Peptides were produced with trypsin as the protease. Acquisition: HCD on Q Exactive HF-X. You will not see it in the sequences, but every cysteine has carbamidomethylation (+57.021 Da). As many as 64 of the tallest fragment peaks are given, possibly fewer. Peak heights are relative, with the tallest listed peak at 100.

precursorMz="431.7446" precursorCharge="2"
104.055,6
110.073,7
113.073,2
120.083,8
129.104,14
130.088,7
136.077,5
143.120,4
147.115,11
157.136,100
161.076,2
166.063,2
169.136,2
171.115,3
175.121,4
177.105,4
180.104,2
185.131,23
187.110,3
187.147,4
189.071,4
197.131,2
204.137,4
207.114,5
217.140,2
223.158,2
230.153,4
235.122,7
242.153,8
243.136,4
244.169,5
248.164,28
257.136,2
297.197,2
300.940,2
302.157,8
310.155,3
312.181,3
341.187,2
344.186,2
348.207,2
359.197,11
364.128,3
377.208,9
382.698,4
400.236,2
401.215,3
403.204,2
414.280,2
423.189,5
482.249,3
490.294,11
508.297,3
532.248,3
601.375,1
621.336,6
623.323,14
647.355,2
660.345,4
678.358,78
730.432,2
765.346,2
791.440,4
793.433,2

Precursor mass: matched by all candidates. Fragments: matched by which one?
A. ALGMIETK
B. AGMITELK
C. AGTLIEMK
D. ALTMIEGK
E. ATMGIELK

Option A, ALGMIETK.

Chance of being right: 0.99
Interpreted peaks:
imm M	104.055
y1-H2O+	129.104
y1-NH3+	130.088
LG-CO internal	143.120
y1+	147.115
a2+	157.136
GM-CO internal	161.076
LG internal	171.115
b2+	185.131
GM internal	189.071
y2-H2O+	230.153
b3+	242.153
IE internal	243.136
y2+	248.164
LGM internal	302.157
IET internal	344.186
y3-H2O+	359.197
y3+	377.208
y4+	490.294
y5+	621.336
y6-H2O+	660.345
y6+	678.358
y7+	791.440